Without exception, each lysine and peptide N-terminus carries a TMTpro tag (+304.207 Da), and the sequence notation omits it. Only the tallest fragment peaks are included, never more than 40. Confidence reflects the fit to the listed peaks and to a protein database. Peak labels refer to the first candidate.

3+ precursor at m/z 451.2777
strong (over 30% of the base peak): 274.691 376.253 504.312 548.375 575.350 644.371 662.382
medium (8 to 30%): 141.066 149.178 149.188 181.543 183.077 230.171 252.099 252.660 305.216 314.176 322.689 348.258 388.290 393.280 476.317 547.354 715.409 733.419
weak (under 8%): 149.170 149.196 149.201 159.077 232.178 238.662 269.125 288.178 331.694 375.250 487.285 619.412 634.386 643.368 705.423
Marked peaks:
619.412,y3
376.253,b1
504.312,b2
662.382,b4
733.419,b5
487.285,b2-NH3
644.371,b4-H2O
715.409,b5-H2O
348.258,a1
476.317,a2
634.386,a4
705.423,a5
141.066,SA-H2O internal
159.077,SA internal
305.216,whole tag
Putative peptide: AQSAAPAK [50%]; else AQASAPAK [25%]; else AQSAAAPK [20%]
The order of two neighbouring residues is in doubt.
Measured neutral mass: 1350.811 Da

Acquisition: Sample source (organism): Mus musculus. Conditions of this sample: strain: Ts65Dn x B6C3F1 offspring; material: cerebral cortex synaptic fraction; extract: Triton-insoluble synaptic fraction. Cleavage enzyme: trypsin. Instrument for these spectra: Orbitrap Fusion.